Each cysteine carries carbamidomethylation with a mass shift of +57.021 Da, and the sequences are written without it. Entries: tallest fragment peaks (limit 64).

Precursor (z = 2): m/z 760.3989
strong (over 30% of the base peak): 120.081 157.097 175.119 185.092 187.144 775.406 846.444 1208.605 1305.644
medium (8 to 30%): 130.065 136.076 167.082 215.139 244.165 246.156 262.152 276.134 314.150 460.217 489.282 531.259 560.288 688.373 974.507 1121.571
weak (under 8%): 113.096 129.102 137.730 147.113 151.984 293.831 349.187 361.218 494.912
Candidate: TLPSFQASQAQVSR
Confidence: very strong, 99%
Modifications: none
Elemental formula: C65H106N20O22
Calculated mass: 1518.7791 Da
Bond coverage: 11 of 13
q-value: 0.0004
Measured neutral mass: 1518.783 Da
Peak assignments: F immonium (120.081), int(PS-CO) (157.097), int(PS-H2O) (167.082), y1 (175.119), int(PS) (185.092), a2 (187.144), b2 (215.139), y2 (262.152), int(FQ) (276.134), y3 (361.218), int(PSFQ) (460.217), y4 (489.282), int(PSFQA) (531.259), y6 (688.373), y7 (775.406), y8 (846.444), y9 (974.507), y10 (1121.571), y11 (1208.605), y12 (1305.644)

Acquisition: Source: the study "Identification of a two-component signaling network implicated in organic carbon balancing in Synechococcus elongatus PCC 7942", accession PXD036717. Sample source (organism): Synechococcus elongatus PCC 7942 = FACHB-805. Experimental condition: strain: PCC 7942; material: cells; genotype: sucrose export strain (CscB-SPS); extract: streptavidin-enriched biotinylated proteins; comparison: CikB-APEX2 bait versus parent strain without fusion. Digest: trypsin. Tandem mass spectra were obtained on Q Exactive. Where isotope peaks gave a fragment's charge, it was converted to its singly charged m/z.